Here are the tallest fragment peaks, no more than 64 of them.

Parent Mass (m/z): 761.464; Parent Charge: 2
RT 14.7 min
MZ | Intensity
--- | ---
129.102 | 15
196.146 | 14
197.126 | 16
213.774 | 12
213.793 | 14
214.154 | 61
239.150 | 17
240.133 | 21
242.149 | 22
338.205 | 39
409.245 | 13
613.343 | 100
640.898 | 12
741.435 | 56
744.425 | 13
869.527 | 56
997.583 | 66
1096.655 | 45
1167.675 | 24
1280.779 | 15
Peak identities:
- y5+, 613.343
- y6+, 741.435
- y7+, 869.527
- y8+, 997.583
- y9+, 1096.655
- y10+, 1167.675
- y11+, 1280.779
- y11++, 640.898
- b2+, 242.149
- b3-NH3+, 338.205
- b4-NH3+, 409.245
- a2+, 214.154
- internal PV, 197.126
Proposed peptides:
1) QLLAVQKKPVNQR (0.99)
PTMs: none; Calculated monoisotopic mass: 1520.9151 Da; Matched intensity: 83%; Source protein: CarD family transcriptional regulator (HYPDE_38968, N0B8U9); Order not shown by the fragments: Q1-L2, P9-R13

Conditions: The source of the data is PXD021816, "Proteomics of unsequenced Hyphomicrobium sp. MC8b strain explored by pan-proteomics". The sample under study is from Hyphomicrobium sp. MC8b. Experimental condition: strain: MC8b; material: cells; medium: mineral minimal medium; time: exponential phase; genome: PRJEB40967. The peptides result from digestion with trypsin. The data come from Q Exactive HF.